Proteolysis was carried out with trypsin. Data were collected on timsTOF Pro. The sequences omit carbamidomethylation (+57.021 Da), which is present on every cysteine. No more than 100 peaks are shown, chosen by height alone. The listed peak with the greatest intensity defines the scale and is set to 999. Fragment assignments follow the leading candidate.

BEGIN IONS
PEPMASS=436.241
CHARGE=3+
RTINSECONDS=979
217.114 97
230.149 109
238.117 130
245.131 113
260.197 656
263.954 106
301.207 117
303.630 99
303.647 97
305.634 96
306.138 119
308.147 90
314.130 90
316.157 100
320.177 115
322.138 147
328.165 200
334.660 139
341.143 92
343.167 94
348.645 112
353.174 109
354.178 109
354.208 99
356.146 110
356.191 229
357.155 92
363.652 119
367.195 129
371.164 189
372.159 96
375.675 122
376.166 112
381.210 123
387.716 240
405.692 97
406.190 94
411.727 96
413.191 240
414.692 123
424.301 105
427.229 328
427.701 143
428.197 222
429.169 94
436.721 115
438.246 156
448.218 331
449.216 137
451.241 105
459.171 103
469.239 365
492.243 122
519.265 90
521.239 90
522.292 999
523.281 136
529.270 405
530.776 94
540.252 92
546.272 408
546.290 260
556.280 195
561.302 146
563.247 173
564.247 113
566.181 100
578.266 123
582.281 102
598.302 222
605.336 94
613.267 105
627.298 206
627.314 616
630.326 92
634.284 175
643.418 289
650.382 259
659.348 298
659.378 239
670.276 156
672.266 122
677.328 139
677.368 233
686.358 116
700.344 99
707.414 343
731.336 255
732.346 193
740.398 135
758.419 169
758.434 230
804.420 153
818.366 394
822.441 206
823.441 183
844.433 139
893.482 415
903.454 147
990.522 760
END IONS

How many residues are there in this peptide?
The peptide is 12 residues long.

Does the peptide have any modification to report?
Modifications to report: none.

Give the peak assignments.
260.197 y2 +LK; 522.292 y4 +FD; 650.382 y5 +K; 707.414 y6 +G; 354.208 y6(2+); 822.441 y7 +D; 411.727 y7(2+); 893.482 y8 +A; 990.522 y9 +P; 230.149 b2 +TK; 804.420 y7-H2O; 530.776 y10-NH3(2+); 582.281 b6-H2O; 341.143 PADG internal; 448.218 DGKF internal; 469.239 PADGK internal; 823.441 y7 M+1

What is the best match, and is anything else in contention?
#1 TKSPADGKFDLK	99%

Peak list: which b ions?
b2.

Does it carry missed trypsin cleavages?
Missed cleavage count: 2; located after K2 and K8.

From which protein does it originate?
PepSY domain-containing protein (BruAb1_1612, Q57BQ0), residues 67 to 78.